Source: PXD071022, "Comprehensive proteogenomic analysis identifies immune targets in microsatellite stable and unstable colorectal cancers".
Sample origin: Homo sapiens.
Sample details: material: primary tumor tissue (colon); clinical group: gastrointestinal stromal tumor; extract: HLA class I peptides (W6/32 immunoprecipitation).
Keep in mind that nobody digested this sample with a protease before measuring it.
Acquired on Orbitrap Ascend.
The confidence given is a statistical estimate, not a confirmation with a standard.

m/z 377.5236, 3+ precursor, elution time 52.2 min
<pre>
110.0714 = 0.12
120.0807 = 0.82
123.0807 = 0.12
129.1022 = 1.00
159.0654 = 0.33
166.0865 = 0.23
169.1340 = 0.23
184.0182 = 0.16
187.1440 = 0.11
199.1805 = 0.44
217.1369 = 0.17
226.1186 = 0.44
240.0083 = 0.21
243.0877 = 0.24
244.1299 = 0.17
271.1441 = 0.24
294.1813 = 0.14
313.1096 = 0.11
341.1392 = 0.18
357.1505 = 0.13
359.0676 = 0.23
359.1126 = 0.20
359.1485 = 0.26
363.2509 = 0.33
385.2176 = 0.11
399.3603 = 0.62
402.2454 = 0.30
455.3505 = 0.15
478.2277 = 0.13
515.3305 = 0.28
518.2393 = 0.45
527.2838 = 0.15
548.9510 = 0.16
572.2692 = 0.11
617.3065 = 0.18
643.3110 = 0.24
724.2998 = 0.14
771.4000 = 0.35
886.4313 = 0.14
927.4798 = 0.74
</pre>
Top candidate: IMDKAYDKF
Reliability: almost certain, 99%
Mods: none
Calculated monoisotopic mass: 1129.5478 Da
Mass error: +1.0 ppm
Residues whose order the peaks leave open: I1-M2, Y6-D7
Peak assignments: 120.0807 F immonium; 166.0865 y1+; 217.1369 a2+; 271.1441 b5-H2O++; 294.1813 y2+; 478.2277 int. DKAY; 572.2692 y4+; 643.3110 y5+; 771.4000 y6+; 886.4313 y7+